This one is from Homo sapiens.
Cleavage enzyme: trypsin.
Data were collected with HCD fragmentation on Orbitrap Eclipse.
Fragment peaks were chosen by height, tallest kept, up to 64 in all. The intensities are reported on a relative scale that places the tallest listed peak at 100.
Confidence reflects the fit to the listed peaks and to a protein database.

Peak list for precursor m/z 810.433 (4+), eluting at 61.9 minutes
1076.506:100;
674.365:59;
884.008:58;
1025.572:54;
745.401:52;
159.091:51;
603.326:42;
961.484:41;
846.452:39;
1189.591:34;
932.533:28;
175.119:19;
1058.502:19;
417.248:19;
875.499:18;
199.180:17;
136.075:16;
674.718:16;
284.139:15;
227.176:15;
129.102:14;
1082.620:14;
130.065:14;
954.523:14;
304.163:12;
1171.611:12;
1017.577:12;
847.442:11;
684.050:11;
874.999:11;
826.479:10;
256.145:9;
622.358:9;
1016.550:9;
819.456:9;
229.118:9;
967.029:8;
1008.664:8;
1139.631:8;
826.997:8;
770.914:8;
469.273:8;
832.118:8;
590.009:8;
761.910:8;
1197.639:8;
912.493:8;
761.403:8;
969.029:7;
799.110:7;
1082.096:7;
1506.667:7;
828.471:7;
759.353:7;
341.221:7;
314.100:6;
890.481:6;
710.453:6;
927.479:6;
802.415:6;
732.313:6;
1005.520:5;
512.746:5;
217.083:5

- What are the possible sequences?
  LLNQKLGKIKTLGEDDPWLDDTAAWIER (prob. 99%)

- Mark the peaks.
  - imm. W, 159.091
- y1, 175.119
- a2, 199.180
- internal DT, 217.083
- b2, 227.176
- internal LD, 229.118
- internal PW-CO, 256.145
- internal PW, 284.139
- y2, 304.163
- b3, 341.221
- y3, 417.248
- b4, 469.273
- y4, 603.326
- y5, 674.365
- b18 3+, 684.050
- b6, 710.453
- y6, 745.401
- b22 3+, 832.118
- y7, 846.452
- b16-H2O 2+, 874.999
- b16-NH3 2+, 875.499
- b16 2+, 884.008
- b17 2+, 932.533
- y8, 961.484
- b9, 1008.664
- b18 2+, 1025.572
- y9-H2O, 1058.502
- y9, 1076.506
- b20 2+, 1139.631
- y10, 1189.591